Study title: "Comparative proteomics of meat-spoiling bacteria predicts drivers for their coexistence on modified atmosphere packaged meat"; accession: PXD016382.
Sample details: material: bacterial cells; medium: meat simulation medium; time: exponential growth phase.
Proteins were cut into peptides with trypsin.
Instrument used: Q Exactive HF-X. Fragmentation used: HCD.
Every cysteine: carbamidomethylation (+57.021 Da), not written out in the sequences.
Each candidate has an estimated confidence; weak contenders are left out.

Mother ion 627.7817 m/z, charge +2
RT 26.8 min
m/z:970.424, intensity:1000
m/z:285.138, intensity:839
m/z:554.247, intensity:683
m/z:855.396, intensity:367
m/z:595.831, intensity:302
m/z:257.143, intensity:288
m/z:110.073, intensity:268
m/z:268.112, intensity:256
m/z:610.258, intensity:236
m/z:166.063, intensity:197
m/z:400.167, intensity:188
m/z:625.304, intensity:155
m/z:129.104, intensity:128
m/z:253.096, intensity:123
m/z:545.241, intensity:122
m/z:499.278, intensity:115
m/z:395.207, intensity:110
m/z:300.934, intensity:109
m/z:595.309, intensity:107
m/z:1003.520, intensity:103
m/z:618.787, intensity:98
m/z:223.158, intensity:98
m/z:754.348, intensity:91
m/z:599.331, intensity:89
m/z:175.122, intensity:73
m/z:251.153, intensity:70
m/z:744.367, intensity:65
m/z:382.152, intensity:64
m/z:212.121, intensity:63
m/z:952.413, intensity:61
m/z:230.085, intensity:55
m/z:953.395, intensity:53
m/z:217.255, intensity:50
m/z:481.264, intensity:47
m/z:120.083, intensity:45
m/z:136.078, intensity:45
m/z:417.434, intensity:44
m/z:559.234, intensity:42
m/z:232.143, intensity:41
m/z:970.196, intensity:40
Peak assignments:
110.073,imm H
120.083,imm F
136.078,imm Y
175.122,y(1)
232.143,y(2)
253.096,internal-HD
257.143,a(2)
285.138,b(2)
382.152,b(3)-H2O
395.207,y(3)
400.167,b(3)
545.241,y(9)-H2O(2+)
554.247,y(9)(2+)
625.304,y(5)
754.348,y(6)
855.396,y(7)
952.413,y(8)-H2O
953.395,y(8)-NH3
970.424,y(8)
ID: FHDTETEYGR
Probability correct: 0.99
Molecular formula: C54H75N15O20 | Precursor error: +14.0 ppm | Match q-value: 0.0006 | From protein: Ornithine carbamoyltransferase (argF, A0AAW9K323) | Residues: 277-286 | Organism: Carnobacterium maltaromaticum | Specificity: one end was not made by the enzyme | Stretches of unproven order: T6-E7